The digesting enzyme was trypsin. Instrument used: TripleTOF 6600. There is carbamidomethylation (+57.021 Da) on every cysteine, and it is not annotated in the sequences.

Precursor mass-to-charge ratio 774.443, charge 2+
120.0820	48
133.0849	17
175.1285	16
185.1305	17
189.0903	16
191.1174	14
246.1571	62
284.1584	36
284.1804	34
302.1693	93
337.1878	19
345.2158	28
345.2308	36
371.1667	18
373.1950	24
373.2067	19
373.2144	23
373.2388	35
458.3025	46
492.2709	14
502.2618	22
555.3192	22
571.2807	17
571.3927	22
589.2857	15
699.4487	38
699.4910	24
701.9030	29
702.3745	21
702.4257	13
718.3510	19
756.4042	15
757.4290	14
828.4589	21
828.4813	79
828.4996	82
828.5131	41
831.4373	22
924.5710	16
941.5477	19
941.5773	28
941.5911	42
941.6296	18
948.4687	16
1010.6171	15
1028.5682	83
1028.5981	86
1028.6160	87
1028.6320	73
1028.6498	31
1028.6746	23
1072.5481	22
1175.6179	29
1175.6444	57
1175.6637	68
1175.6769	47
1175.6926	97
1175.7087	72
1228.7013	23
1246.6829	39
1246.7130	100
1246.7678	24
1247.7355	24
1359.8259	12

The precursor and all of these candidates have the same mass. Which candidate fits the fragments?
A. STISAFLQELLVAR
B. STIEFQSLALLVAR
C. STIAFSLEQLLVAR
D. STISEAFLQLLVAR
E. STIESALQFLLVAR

C. For the b and y ions, the match counts are 10 for A, 8 for B, 14 for C, 10 for D and 10 for E.

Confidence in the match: 0.99
Fragment annotation: 120.0820: immonium F | 189.0903: b2 | 246.1571: y2 | 284.1584: b3-18 | 302.1693: b3 | 345.2158: a4 | 345.2308: y3 | 373.2067: b4 | 458.3025: y4 | 502.2618: b5-18 | 571.3927: y5 | 699.4487: y6 | 702.3745: b7-18 | 828.4996: y7 | 831.4373: b8-18 | 941.5773: y8 | 1010.6171: y9-18 | 1028.6160: y9 | 1072.5481: b10-18 | 1175.6769: y10 | 1228.7013: y11-18 | 1246.7130: y11 | 1359.8259: y12